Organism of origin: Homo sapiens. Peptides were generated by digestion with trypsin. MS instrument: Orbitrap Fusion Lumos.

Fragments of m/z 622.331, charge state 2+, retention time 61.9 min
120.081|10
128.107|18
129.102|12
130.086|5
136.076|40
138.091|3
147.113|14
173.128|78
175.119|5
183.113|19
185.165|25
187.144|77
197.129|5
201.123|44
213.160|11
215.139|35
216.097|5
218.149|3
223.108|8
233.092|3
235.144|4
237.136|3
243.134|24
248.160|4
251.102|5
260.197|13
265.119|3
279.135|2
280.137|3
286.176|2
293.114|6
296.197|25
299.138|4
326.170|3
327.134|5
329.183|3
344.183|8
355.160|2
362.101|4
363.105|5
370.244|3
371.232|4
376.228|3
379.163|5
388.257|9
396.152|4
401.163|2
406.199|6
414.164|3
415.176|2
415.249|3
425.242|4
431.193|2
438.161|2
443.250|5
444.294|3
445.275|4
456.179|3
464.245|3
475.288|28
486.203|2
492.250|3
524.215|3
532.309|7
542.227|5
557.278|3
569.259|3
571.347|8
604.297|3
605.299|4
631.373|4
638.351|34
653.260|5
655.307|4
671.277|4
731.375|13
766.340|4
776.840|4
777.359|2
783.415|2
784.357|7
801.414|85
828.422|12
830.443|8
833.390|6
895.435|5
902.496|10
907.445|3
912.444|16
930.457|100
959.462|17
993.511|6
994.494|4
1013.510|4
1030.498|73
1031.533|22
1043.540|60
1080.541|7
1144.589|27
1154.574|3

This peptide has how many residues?
Peptide length = 10 residues.

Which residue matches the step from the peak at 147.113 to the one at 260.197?
Measured gap 113.084 versus residue mass 113.084: a match to leucine or isoleucine (L/I).

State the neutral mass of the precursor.
1242.647 Da, from (m/z − 1.00728) × 2.

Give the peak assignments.
147.113 = y1 +K | 260.197 = y2 +L | 388.257 = y3 +Q | 475.288 = y4 +S | 638.351 = y5 +Y | 801.414 = y6 +Y | 930.457 = y7 +E | 1043.540 = y8 +I | 1144.589 = y9 +T | 201.123 = b2 +VT | 443.250 = b4 +IE | 129.102 = y1-H2O | 130.086 = y1-NH3 | 370.244 = y3-H2O | 371.232 = y3-NH3 | 912.444 = y7-H2O | 183.113 = b2-H2O | 296.197 = b3-H2O | 425.242 = b4-H2O | 173.128 = a2 | 187.144 = internal TI-CO | 197.129 = internal TI-H2O | 215.139 = internal TI | 216.097 = internal SQ | 223.108 = internal YS-CO | 233.092 = internal YS-H2O | 243.134 = internal IE | 251.102 = internal YS | 265.119 = internal EY-CO | 293.114 = internal EY | 299.138 = internal YY-CO | 326.170 = internal TIE-H2O | 327.134 = internal YY | 329.183 = internal SQL | 344.183 = internal TIE | 379.163 = internal YSQ | 396.152 = internal YYS-H2O | 406.199 = internal IEY | 414.164 = internal YYS | 456.179 = internal EYY | 542.227 = internal YYSQ | 569.259 = internal IEYY | 136.076 = imm Y

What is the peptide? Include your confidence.
VTIEYYSQLK - secure

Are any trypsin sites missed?
No, none.

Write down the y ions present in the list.
y1, y2, y3, y4, y5, y6, y7, y8 and y9.